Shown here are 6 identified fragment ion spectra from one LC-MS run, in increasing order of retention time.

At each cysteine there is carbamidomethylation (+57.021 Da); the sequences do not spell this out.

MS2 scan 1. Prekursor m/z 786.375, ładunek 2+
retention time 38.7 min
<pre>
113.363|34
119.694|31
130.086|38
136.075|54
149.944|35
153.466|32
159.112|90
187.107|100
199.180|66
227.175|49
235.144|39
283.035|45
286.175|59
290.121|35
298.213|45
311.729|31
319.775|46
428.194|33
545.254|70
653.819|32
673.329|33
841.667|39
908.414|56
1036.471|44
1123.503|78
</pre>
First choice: SVVYSGASGNCTEIK - 90%
Formula: C65H106N18O25S | Intensity explained: 43%
Matched peaks: b2 187.107 | a2 159.112 | y11 1123.503 | b3 286.175 | y8 908.414 | imm(Y) 136.075 | y10 1036.471 | y1-NH3 130.086

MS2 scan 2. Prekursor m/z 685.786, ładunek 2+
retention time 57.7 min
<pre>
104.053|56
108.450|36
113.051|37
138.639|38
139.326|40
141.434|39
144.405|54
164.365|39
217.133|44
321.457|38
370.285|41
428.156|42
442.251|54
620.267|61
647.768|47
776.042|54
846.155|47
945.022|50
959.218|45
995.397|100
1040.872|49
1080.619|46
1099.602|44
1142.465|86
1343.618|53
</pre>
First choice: MPFGSGSSMCPGR - 90%
Formula: C55H87N17O18S3 | Intensity explained: 24%
Matched peaks: y10 995.397 | y11 1142.465 | y5 620.267 | imm(M) 104.053

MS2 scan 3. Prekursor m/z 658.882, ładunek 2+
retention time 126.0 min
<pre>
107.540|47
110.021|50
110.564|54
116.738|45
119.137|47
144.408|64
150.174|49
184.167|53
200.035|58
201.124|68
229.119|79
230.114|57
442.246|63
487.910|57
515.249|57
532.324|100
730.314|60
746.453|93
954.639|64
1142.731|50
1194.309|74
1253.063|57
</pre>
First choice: VETQLTLPFLR - 90%
Formula: C61H101N15O17 | Intensity explained: 25%
Matched peaks: y4 532.324 | y6 746.453 | b2 229.119 | a2 201.124

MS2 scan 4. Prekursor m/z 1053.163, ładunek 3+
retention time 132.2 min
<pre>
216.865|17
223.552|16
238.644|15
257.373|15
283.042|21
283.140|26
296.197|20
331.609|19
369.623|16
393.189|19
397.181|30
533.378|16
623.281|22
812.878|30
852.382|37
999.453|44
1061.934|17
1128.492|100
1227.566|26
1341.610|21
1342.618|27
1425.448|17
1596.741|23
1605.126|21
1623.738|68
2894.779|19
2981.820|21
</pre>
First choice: YAFSANNQPTMVPIPNANVEFGTATEMSR - 90%
Formula: C137H209N37O45S2 | Intensity explained: 58%
Matched peaks: y10 1128.492 | y15 1623.738 | y9 999.453 | y8 852.382 | int. PNAN 397.181 | y12 isotope 1342.618 | y11 1227.566 | int. PNA 283.140 | y5 623.281 | y12 1341.610 | y3 393.189

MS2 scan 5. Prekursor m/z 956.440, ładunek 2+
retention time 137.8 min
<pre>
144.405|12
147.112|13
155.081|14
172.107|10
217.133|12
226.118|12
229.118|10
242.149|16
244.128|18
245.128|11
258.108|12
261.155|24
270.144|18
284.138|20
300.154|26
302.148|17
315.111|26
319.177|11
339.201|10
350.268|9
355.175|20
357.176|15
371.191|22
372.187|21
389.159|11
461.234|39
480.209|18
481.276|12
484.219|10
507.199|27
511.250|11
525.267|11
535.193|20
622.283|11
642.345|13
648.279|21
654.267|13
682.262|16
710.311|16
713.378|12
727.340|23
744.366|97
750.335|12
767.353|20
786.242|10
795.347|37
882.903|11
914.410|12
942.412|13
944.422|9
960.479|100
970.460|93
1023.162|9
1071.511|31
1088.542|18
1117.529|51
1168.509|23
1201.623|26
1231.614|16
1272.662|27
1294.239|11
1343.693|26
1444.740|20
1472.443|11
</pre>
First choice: FPGCGYLFPEPWAENK - 99%
Formula: C91H122N20O24S | Intensity explained: 51%
Matched peaks: y6 744.366 | y8 970.460 | y9 1117.529 | y4 461.234 | b7 795.347 | int. PGC 315.111 | y2 261.155 | y6-NH3 727.340 | b10 1168.509 | int. PGCGYL 648.279 | y3-H2O 372.187 | b3-H2O 284.138 | int. PGCGY 535.193 | a7 767.353 | int. PWA 355.175 | y2-NH3 244.128 | b3 302.148 | int. PEPWAE 710.311 | b6 682.262 | a6 654.267 | y1 147.112 | b8 942.412 | a2 217.133 | b2 245.128 | y15++ 882.903 | int. EPWA 484.219

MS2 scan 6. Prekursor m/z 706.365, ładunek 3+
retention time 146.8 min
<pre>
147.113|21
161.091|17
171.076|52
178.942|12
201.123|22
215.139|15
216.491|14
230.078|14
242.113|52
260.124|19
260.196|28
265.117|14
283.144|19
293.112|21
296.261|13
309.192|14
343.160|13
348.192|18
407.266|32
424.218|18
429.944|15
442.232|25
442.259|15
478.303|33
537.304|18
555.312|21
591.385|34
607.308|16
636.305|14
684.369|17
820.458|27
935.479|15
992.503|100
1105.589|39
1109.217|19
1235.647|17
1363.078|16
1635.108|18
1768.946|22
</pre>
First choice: STAISLFYELGDNDLAFIK - 99%
Formula: C98H149N21O31 | Intensity explained: 68%
Matched peaks: y9 992.503 | b3-H2O 242.113 | b2-H2O 171.076 | y10 1105.589 | y5 591.385 | y4 478.303 | y3 407.266 | y2 260.196 | y7 820.458 | b5-H2O 442.232 | int. IS 201.123 | b6-H2O 555.312 | y1 147.113 | int. YE 293.112 | b3 260.124 | int. SLF 348.192 | a2 161.091 | y8 935.479 | int. DN 230.078 | int. YE-CO 265.117 | int. NDL 343.160

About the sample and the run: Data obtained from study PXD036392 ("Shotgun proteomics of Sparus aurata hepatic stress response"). Sample species: Sparus aurata. Label-free shotgun proteomics of gilthead seabream liver to characterise the hepatic stress response. Three separate trials (overcrowding, repeated net handling with air exposure, and hypoxia) each compared a control group with a challenged group in triplicate tanks, with two fish sampled per tank. Digestion protease: trypsin. The instrument was Q Exactive.